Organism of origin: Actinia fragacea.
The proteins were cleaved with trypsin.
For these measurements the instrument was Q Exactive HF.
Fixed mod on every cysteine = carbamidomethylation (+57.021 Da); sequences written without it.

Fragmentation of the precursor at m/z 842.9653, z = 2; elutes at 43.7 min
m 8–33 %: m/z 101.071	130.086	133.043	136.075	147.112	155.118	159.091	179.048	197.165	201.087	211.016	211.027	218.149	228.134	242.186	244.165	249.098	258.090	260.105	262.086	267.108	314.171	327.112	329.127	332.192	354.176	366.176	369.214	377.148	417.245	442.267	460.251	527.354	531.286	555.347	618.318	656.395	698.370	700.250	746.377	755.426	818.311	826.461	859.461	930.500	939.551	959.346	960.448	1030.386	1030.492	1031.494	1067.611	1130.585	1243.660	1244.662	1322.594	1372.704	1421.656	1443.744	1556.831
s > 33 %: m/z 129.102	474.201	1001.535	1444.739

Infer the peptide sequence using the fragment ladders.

The precursor is at m/z 842.9653, its charge is 2+, and its neutral mass is 1683.916 Da.

The y series is read from the C-terminus and starts from water plus a proton (19.018):
y1 147.112: +128.094 = K
y2 218.149: +71.037 = A
y3 332.192: +114.043 = N
y4 460.251: +128.059 = Q
y5 531.286: +71.035 = A
y6 618.318: +87.032 = S
y7 746.377: +128.059 = Q
y8 859.461: +113.084 = L/I
y9 930.500: +71.039 = A
y10 1001.535: +71.035 = A
y11 1130.585: +129.050 = E
y12 1243.660: +113.075 = L/I
y13 1372.704: +129.044 = E
y14 1443.744: +71.040 = A
y15 1556.831: +113.087 = L/I
From the final y ion to the full peptide (MH+): 128.09 = K

b series, read from the N-terminus, starting from a proton (1.007):
b2 242.186: +241.179 = a mass that would fit K + L/I
b4 442.267: +200.081 = a mass that would fit A + E
b5 555.347: +113.080 = L/I
b7 755.426: +200.079 = a mass that would fit A + E
b8 826.461: +71.035 = A
b9 939.551: +113.090 = L/I
b10 1067.611: +128.060 = Q

The matching sequence is KIAELEAALQSAQNAK, which has a calculated mass of 1683.916 Da. The ladders do not distinguish L from I.

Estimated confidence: 0.99
Marked peaks: 147.112 y1 | 218.149 y2 | 332.192 y3 | 460.251 y4 | 531.286 y5 | 618.318 y6 | 746.377 y7 | 859.461 y8 | 930.500 y9 | 1001.535 y10 | 1130.585 y11 | 1243.660 y12 | 1372.704 y13 | 1443.744 y14 | 1556.831 y15 | 242.186 b2 | 442.267 b4 | 555.347 b5 | 755.426 b7 | 826.461 b8 | 939.551 b9 | 1067.611 b10 | 129.102 y1-H2O | 130.086 y1-NH3 | 527.354 a5 | 314.171 internal IAE | 101.071 imm. Q | 1244.662 y12 iso1 | 1444.739 y14 iso1